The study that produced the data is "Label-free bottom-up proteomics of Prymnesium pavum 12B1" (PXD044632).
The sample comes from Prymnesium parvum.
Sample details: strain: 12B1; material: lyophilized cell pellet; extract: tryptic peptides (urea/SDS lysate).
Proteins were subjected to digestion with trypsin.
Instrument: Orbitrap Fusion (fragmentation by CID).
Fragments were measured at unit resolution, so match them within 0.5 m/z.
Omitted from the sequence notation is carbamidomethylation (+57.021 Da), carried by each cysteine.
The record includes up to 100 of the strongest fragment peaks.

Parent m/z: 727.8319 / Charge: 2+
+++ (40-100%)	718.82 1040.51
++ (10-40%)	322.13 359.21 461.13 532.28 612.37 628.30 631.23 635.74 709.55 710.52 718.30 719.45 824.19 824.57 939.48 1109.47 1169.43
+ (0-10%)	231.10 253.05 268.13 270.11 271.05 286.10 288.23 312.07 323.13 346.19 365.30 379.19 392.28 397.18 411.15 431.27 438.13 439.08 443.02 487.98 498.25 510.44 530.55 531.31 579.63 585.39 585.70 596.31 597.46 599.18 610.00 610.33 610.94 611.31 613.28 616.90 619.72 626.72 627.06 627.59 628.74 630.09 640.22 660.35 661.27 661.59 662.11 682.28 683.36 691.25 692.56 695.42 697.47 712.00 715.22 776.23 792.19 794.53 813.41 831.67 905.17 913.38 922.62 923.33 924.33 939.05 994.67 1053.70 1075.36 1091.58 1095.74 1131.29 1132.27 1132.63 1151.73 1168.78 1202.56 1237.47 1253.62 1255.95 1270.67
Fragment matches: 718.82 precursor-H2O^2+; 1040.51 y9; 532.28 y5; 939.48 y8; 824.57 y7; 635.74 y11^2+; 1169.43 y10; 322.13 y6-H2O^2+; 631.23 b6; 461.13 y4; 1109.47 b10; 923.33 b8; 776.23 b7-H2O; 626.72 y11-H2O^2+; 346.19 y3; 661.27 y6; 286.10 b3; 1270.67 y11; 1237.47 b11; 498.25 b5-H2O; 268.13 b3-H2O; 924.33 b8 iso1; 397.18 b4-H2O
Proposed peptide: LATETDYEADQAK (0.99)
PTMs: none
Formula: C61H95N15O26
Mass error: -5.5 ppm
Intensity explained: 43%
Backbone bonds with an ion: 10 of 12
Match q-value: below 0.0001
From protein: 1,3-beta-glucan synthase (AB1Y20_004246, A0AB34J8K4)
Protein's organism: Prymnesium parvum
Precursor neutral mass: 1453.649 Da